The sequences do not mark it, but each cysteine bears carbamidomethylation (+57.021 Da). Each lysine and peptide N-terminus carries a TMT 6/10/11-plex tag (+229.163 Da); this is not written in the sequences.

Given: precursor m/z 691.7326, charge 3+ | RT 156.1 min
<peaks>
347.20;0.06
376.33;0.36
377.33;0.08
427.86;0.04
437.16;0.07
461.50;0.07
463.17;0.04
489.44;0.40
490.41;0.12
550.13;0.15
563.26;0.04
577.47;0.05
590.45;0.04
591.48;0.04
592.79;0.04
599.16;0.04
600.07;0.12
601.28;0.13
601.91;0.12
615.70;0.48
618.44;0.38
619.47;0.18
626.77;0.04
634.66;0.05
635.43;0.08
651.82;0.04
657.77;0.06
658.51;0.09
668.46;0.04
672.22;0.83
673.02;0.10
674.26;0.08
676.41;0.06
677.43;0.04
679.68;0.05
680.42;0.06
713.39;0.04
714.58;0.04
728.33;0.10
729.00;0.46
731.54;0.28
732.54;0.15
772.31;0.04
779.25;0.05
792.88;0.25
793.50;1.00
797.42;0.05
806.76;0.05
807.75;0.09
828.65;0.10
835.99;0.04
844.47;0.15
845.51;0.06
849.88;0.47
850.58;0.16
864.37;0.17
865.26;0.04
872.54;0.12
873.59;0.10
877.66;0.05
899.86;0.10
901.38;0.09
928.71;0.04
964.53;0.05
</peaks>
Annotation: y1 = 376.33, y2 = 489.44, y3 = 618.44, y4 = 731.54, b5 = 872.54, b7^2 = 550.13, b8^2 = 615.70, b9^2 = 672.22, b10^2 = 728.33, b11^2 = 792.88, b12^2 = 849.88, b3-H2O = 590.45, y5 or a5 = 844.47, y1 M+1 = 377.33, y2 M+1 = 490.41, y3 M+1 = 619.47, y4 M+1 = 732.54
What it could be: {"IHQYTPEMILEIK": "99%"}
Modified residues: only the fixed ones | Calculated monoisotopic mass: 2072.1746 Da | Matched intensity: 51% | Cleavages seen: 7 of 12 | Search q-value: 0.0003 | Source protein: Zinc finger protein 292 (ZNF292, O60281) | Residues: 1926-1938 | Precursor neutral mass: 2072.176 Da | Order not shown by the fragments: I1-T5, P6-E7

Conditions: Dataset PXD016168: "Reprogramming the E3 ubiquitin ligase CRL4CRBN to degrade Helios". Derived from Homo sapiens. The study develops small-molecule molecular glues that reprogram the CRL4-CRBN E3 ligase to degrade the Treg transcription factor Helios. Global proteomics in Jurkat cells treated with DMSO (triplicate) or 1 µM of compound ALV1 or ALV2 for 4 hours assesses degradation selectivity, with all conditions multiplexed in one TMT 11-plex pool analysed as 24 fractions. Sample details: run type: fraction series; strain: Jurkat; material: cells; health: T-cell acute lymphoblastic leukemia cell line; time: 4 hours; tmt channels: vehicle (DMSO) x3, ALV1 1 µM, ALV2 1 µM; fraction: 23. The proteins had been digested by trypsin. The measurements used Orbitrap Fusion Lumos as the mass spectrometer and CID for fragmentation. Fragments were measured at unit resolution, so match them within 0.5 m/z.